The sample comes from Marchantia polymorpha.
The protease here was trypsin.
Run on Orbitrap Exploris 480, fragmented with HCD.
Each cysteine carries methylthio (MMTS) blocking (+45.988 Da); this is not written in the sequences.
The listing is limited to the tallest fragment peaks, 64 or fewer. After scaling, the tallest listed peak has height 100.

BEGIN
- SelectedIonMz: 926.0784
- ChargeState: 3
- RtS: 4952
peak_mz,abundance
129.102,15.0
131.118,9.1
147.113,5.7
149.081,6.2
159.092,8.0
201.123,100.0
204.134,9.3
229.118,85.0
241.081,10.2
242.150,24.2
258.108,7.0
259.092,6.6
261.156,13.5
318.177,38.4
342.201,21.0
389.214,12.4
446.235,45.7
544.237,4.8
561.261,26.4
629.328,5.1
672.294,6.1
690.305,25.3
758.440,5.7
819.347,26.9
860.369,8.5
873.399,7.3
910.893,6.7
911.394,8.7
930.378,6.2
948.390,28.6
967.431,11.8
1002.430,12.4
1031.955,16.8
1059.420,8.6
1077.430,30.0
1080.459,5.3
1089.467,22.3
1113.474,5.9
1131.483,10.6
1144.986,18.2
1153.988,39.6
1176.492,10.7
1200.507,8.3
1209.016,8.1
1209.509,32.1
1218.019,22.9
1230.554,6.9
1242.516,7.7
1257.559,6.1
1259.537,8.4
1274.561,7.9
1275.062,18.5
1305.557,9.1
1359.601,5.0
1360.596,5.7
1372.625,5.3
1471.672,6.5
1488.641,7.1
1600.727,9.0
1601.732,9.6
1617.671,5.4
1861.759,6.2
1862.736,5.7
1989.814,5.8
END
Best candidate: DLLQEDELTREEEVEEEEDGAGGGK
Reliability: 99%
Molecular formula: C112H178N30O52
Mass error: -2.6 ppm
Bond coverage: 20 of 24
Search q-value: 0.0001
Observed mass: 2775.213 Da
Order not fixed by the main ion series: D1-L2, R10-E13
Fragment annotation: 201.123 [a_2] | 229.118 [b_2] | 446.235 [y_6] | 1153.988 [y_21²⁺] | 318.177 [y_4] | 1209.509 [y_22-NH3²⁺] | 1077.430 [y_11] | 948.390 [y_10] | 819.347 [y_9] | 561.261 [y_7] | 690.305 [y_8] | 242.150 [internal LQ] | 1218.019 [y_22²⁺] | 1089.467 [y_20²⁺] | 342.201 [b_3] | 1275.062 [y_23²⁺ M+1] | 1144.986 [y_21-H2O²⁺] | 1031.955 [y_19²⁺] | 129.102 [y_1-H2O] | 261.156 [y_3] | 389.214 [y_5] | 967.431 [y_18²⁺] | 1176.492 [y_12] | 241.081 [internal EE-H2O] | 1601.732 [b_13 M+1] | 204.134 [y_2] | 1600.727 [b_13] | 911.394 [y_17²⁺ M+1] | 1059.420 [y_11-H2O] | 860.369 [y_16²⁺] | 1209.016 [y_22-H2O²⁺] | 1274.561 [y_23²⁺] | 258.108 [internal QE] | 910.893 [y_17²⁺] | 259.092 [internal EE] | 930.378 [y_10-H2O] | 672.294 [y_8-H2O] | 147.113 [y_1] | 1080.459 [y_20-H2O²⁺] | 544.237 [y_7-NH3]